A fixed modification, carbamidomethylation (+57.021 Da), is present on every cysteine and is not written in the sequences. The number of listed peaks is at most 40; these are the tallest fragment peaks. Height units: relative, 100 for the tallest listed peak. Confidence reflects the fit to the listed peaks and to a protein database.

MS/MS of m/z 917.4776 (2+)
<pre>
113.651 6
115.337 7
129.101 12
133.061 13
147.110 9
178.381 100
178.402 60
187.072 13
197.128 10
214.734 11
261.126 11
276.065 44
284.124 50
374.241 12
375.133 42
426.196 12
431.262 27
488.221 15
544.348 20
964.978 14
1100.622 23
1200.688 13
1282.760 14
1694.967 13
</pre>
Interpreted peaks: y1 (147.110), y3 (374.241), y4 (431.262), y5 (544.348), y11 (1100.622), b2 (276.065), b3 (375.133), b4 (488.221), y1-H2O (129.101)
Shortlist:
#1 DCVLM[Oxidation]VEGSGLLLGNLK [99%]
Modified residues: oxidation on M5; Formula: C78H136N20O26S2; Precursor error: +1.7 ppm; Bond coverage: 8 of 16; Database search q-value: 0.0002; Species: Homo sapiens; Precursor neutral mass: 1832.941 Da

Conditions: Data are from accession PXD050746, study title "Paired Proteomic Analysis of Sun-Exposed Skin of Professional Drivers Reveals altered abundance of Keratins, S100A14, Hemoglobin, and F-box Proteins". Taxonomy: Homo sapiens. Recorded for this sample: material: facial skin (microdermabrasion sample). Enzymatic digestion was performed using trypsin. Fragmentation was carried out by HCD, with Orbitrap Fusion Lumos as the instrument.